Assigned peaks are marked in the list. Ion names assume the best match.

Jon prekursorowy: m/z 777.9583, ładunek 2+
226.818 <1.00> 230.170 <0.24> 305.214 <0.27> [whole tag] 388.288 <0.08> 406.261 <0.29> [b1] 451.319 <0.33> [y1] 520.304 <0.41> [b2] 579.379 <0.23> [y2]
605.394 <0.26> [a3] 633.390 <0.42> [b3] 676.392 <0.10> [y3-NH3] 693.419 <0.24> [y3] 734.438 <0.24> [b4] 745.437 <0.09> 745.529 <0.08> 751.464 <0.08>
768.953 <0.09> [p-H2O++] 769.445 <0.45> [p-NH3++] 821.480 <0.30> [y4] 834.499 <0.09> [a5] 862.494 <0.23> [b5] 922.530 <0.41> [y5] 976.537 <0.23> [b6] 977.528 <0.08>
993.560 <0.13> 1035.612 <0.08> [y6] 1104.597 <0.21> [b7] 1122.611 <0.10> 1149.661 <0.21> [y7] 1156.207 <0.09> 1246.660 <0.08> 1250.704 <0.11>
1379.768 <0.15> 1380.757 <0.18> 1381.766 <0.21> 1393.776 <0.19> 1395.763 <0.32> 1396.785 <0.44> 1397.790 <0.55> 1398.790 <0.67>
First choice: [TMTpro]-TNITQNQK[TMTpro]
Estimated confidence: 99%
Modifications: a TMTpro tag on the N-terminus and a TMTpro tag on K8
Elemental formula: C54[13C]14H117N15[15N]4O21
Monoisotopic mass: 1553.9023 Da
Error: -0.1 ppm
Explained intensity: 51%
Bond coverage: 7 of 7
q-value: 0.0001
Protein match: Methylenetetrahydrofolate--tRNA-(uracil-5-)-methyltransferase TrmFO (trmFO, Q6MHW5)
Protein positions: 2-9
Taxon: Bdellovibrio bacteriovorus
Measured neutral mass: 1553.902 Da
Residues the ladder does not order: none

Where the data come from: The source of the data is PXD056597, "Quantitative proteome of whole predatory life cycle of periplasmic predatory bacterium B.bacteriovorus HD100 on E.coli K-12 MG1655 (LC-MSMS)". The analysed material came from Bdellovibrio bacteriovorus HD100. Recorded for this sample: strain: HD100 and K-12 MG1655; material: cell pellet; genotype: wild type; medium: Ca/HEPES buffer. The protein sample was treated with trypsin for digestion. Spectra were acquired on Orbitrap Fusion Lumos.